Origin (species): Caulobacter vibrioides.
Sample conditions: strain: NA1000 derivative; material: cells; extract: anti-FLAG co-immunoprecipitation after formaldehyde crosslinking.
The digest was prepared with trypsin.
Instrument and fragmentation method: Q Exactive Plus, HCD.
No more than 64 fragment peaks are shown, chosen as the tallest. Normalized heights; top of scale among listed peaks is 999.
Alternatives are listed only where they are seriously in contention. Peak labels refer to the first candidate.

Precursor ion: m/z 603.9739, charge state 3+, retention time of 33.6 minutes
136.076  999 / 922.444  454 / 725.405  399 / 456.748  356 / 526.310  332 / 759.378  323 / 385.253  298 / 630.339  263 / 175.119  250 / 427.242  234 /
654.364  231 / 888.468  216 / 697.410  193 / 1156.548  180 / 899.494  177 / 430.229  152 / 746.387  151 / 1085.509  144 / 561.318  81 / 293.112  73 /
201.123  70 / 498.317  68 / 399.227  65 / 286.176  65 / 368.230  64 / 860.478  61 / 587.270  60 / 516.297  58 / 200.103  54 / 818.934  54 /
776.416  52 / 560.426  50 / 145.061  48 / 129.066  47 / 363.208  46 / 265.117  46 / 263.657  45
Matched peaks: {"136.076": "Y immonium", "175.119": "y1", "200.103": "int(QA)", "263.657": "b5^2+", "265.117": "int(YE-CO)", "293.112": "int(YE)", "363.208": "b7^2+", "368.230": "y3-NH3", "385.253": "y3", "427.242": "b4", "498.317": "a5", "516.297": "y4", "526.310": "b5", "630.339": "y5", "654.364": "b6", "697.410": "a7", "725.405": "b7", "759.378": "y6", "860.478": "a8", "888.468": "b8", "922.444": "y7", "1085.509": "y8", "1156.548": "y9"}
Proposed peptide: RQAAVQAYYENMPLR
Reliability: 0.99
Not ruled out: none close
Theoretical neutral mass: 1808.8992 Da
Precursor mass error: +0.4 ppm
Intensity explained: 78%
Bond coverage: 10 of 14
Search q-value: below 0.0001
Source protein: Alkaline phosphatase (CCNA_01636, A0A0H3C7W8)
Order not shown by the fragments: R1-A4, P13-L14